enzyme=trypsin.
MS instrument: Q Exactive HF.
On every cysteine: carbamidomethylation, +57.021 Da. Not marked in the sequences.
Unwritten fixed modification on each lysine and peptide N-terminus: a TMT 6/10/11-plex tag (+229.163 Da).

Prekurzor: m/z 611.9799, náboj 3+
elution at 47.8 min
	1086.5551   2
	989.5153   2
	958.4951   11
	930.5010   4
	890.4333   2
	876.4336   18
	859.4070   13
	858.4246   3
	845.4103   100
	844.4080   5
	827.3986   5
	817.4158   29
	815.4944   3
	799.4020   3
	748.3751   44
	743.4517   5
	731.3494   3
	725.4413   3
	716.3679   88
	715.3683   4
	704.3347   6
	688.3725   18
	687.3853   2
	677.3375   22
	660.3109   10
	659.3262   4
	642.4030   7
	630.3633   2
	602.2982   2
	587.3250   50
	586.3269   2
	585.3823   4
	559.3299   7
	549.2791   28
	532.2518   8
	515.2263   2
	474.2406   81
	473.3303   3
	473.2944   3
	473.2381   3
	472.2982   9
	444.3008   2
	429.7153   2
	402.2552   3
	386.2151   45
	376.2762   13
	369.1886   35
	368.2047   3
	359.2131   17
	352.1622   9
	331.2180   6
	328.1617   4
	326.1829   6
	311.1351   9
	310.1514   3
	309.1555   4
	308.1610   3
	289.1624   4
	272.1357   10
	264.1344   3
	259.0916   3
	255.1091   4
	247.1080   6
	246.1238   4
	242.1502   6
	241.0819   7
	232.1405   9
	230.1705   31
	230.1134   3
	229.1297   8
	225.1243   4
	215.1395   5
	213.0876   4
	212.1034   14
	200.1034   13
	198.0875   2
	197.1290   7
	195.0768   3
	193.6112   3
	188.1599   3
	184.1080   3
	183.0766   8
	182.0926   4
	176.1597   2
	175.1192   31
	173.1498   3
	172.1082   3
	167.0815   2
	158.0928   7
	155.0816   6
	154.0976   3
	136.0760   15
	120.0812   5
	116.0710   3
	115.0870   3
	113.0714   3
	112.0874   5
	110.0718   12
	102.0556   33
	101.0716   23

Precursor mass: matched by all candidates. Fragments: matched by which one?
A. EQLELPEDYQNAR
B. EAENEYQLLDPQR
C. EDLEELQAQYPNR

C = EDLEELQAQYPNR.

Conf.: 99%
Assigned peaks:
175.1192,y1
289.1624,y2
386.2151,y3
193.6112,y3++
549.2791,y4
677.3375,y5
748.3751,y6
876.4336,y7
989.5153,y8
359.2131,b1
474.2406,b2
587.3250,b3
716.3679,b4
845.4103,b5
958.4951,b6
1086.5551,b7
158.0928,y1-NH3
272.1357,y2-NH3
368.2047,y3-H2O
369.1886,y3-NH3
532.2518,y4-NH3
660.3109,y5-NH3
731.3494,y6-NH3
859.4070,y7-NH3
827.3986,b5-H2O
331.2180,a1
559.3299,a3
688.3725,a4
817.4158,a5
930.5010,a6
172.1082,QA-CO internal
184.1080,PN-CO internal
200.1034,QA internal
212.1034,PN internal
241.0819,EE-H2O internal
242.1502,LQ internal
259.0916,EE internal
328.1617,QAQ internal
101.0716,immonium Q
102.0556,immonium E
112.0874,immonium R-NH3
136.0760,immonium Y
230.1705,tag ion